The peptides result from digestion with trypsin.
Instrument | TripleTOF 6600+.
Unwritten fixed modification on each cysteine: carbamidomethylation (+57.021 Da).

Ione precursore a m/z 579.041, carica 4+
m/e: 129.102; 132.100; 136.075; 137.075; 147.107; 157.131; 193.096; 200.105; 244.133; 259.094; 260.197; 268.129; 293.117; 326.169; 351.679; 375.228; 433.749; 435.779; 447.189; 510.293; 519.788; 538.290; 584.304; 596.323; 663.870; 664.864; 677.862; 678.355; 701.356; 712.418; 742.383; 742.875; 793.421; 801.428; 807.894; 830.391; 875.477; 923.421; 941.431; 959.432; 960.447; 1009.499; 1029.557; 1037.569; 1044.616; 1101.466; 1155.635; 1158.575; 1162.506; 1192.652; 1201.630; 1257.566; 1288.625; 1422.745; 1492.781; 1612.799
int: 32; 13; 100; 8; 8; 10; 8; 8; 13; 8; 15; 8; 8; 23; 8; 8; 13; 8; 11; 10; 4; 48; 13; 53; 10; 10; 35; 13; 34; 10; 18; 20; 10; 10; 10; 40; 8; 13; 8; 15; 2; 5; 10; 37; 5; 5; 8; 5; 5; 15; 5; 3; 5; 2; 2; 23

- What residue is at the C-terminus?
  L/I, that is, leucine or isoleucine.

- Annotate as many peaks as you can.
  132.10 [y1]; 260.20 [y2]; 375.23 [y3]; 538.29 [y4]; 701.36 [y5]; 830.39 [y6]; 959.43 [y7]; 584.30 [b5]; 712.42 [b6]; 1037.57 [b9]; 596.32 [b11²⁺]; 677.86 [b12²⁺]; 742.38 [b13²⁺]; 1612.80 [b14]; 941.43 [y7-H2O]; 1162.51 [y9-NH3]; 510.29 [b9-H2O²⁺]; 259.09 [int. EE]; 326.17 [int. PEV]; 447.19 [int. PGYE]; 136.08 [immonium Y]

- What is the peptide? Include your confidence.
  1. ERQGLKPEVPGYEEYYDKL | 0.99